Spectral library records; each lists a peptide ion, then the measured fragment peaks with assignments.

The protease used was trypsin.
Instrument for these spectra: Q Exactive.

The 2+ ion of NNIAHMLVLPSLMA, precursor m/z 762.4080
893.463/100 b8,1006.546/90 b9,104.053/63 M immonium,167.081/61 int. PS-18,221.095/44 y2,
518.262/36 y5,185.091/35 int. PS,794.397/30 b7,550.271/20 b5,183.148/20 int. LP-28,
1172.620/19 b11-18,681.313/19 b6,429.215/17 int. PSLM,129.102/16,211.144/16 int. LP,
110.071/15 H immonium,344.502/14,280.166/14 int. LPS-18,136.075/12,175.118/12,
370.502/11,217.137/11 int. ML-28,1190.631/11 b11,157.097/11 int. PS-28,399.550/10,
120.081/10,989.515/10 b9-17,321.152/9,865.468/9 a8,401.220/9,
298.177/9 int. LPS,631.349/8 y6,229.093/8 b2,432.155/8,201.122/7 int. SL,
876.439/7 b8-17,169.133/6,245.132/6 int. ML,147.112/6,468.918/6,
102.055/6,300.096/6,978.551/6 a9,114.066/5,552.293/5,
481.258/5 int. HMLV,208.412/5,173.090/5,213.086/5,220.494/5,
510.586/5,199.180/5,665.380/5,522.280/5 a5,771.453/5,
232.141/5,159.076/4,139.506/4,133.380/4,200.138/4,
185.164/4,281.044/4,197.296/4,385.253/4
Chance of being right: 0.99